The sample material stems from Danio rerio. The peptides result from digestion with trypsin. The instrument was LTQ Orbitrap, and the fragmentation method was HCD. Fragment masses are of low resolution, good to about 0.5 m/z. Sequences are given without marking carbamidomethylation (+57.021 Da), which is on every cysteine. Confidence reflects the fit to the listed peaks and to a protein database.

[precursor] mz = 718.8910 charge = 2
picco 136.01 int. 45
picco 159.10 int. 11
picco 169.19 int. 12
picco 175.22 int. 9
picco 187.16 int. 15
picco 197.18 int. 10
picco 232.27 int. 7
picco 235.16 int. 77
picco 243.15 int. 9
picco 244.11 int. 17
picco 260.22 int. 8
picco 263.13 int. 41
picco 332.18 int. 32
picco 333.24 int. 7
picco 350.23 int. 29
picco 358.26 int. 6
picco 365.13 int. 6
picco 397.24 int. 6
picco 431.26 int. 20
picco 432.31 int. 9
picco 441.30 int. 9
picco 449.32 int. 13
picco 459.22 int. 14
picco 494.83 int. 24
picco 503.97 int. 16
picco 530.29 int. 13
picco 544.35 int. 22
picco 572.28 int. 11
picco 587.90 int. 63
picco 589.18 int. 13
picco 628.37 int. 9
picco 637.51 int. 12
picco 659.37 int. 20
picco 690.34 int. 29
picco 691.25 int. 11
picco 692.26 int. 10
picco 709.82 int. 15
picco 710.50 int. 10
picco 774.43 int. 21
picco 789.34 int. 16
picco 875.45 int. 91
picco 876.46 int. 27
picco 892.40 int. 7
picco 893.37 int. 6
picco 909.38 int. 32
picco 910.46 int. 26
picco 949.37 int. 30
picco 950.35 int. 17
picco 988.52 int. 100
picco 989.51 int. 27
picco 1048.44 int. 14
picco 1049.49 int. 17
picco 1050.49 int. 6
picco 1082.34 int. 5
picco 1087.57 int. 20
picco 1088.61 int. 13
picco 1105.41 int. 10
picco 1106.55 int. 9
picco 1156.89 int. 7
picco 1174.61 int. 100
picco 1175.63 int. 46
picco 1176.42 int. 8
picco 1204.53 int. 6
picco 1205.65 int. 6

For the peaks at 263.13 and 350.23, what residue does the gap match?
The match is serine (S): gap 87.10, residue mass 87.03.

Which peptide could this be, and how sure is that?
YVSVITDEINKR
Confidence: 99%

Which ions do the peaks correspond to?
988.52 is y8 | 1174.61 is y10 | 875.45 is y7 | 235.16 is a2 | 587.90 is y10++ | 1175.63 is y10 isotope | 263.13 is b2 | 332.18 is b3-H2O | 350.23 is b3 | 989.51 is y8 isotope | 876.46 is y7 isotope | 494.83 is y8++ | 544.35 is b5-H2O | 774.43 is y6 | 659.37 is y5 | 1087.57 is y9 | 431.26 is b4-H2O | 709.82 is p-H2O++ | 1088.61 is y9 isotope | 449.32 is b4 | 530.29 is y4 | 637.51 is y11++ | 175.22 is y1

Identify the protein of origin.
Protein ERGIC-53 precursor (lman1, A0AB13A3S9), residues 355 to 366.

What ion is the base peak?
What appears at m/z 988.52 is y8, namely the last 8 residues (ITDEINKR), charge 1+.